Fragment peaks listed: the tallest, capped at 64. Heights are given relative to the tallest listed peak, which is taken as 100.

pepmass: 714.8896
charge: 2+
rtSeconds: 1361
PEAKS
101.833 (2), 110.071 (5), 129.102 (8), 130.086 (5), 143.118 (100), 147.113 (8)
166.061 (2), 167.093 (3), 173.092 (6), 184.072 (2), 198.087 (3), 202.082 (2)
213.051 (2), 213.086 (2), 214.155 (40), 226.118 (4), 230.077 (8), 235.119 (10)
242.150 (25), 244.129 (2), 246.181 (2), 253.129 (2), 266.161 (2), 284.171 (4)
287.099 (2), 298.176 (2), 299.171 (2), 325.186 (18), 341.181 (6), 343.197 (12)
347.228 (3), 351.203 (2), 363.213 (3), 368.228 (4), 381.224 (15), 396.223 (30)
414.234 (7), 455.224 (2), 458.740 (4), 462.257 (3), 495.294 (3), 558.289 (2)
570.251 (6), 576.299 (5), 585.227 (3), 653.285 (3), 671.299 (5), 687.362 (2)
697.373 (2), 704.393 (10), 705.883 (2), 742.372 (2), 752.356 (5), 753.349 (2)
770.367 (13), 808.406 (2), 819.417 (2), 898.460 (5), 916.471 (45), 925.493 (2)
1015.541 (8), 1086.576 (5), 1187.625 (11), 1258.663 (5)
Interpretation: (+57.02)-IATAVPDKNDTVK
Confidence in the match: high
Modified residues: carbamidomethylation on the N-terminus
Molecular formula: C61H105N17O22
Calculated monoisotopic mass: 1427.7620 Da
Share of listed intensity explained: 79%
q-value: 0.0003
Measured neutral mass: 1427.765 Da
Identified fragments: 129.102 = y1-H2O; 130.086 = y1-NH3; 143.118 = a1; 147.113 = y1; 173.092 = int. AT; 202.082 = int. ND-CO; 213.086 = int. PD; 214.155 = a2; 230.077 = int. ND; 242.150 = b2; 244.129 = int. DK; 246.181 = y2; 325.186 = b3-H2O; 341.181 = int. PDK; 343.197 = b3; 347.228 = y3; 396.223 = b4-H2O; 414.234 = b4; 455.224 = int. PDKN; 458.740 = y8^2; 462.257 = y4; 495.294 = b5-H2O; 558.289 = y5-H2O; 570.251 = int. PDKND; 576.299 = y5; 671.299 = int. PDKNDT; 687.362 = y6-NH3; 704.393 = y6; 705.883 = prec-H2O^2; 819.417 = y7; 898.460 = y8-H2O; 916.471 = y8; 1015.541 = y9; 1086.576 = y10; 1187.625 = y11; 1258.663 = y12

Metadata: The origin of the sample is Escherichia coli. The peptides result from digestion with trypsin. Fragmentation was carried out by HCD, with Q Exactive as the instrument.